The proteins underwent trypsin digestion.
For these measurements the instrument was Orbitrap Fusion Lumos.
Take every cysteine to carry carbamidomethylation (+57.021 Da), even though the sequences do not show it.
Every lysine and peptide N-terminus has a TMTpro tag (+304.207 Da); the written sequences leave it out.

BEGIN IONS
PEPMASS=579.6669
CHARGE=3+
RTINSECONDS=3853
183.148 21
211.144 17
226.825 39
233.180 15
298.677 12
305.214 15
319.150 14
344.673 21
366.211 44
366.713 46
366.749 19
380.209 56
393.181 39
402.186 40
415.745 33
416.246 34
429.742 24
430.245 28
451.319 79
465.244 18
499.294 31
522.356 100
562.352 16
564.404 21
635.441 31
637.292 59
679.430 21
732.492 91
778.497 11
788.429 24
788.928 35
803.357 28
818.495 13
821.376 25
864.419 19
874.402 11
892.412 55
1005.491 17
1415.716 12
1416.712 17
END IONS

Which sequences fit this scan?
CDGPSALPLAK, almost certain

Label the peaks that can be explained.
183.148 -> int LP-CO, 211.144 -> int LP, 305.214 -> tag ion, 366.749 -> y4(2+), 451.319 -> y1, 465.244 -> b1, 522.356 -> y2, 635.441 -> y3, 637.292 -> b3, 732.492 -> y4, 821.376 -> b5, 864.419 -> a6, 874.402 -> b6-H2O, 892.412 -> b6, 1005.491 -> b7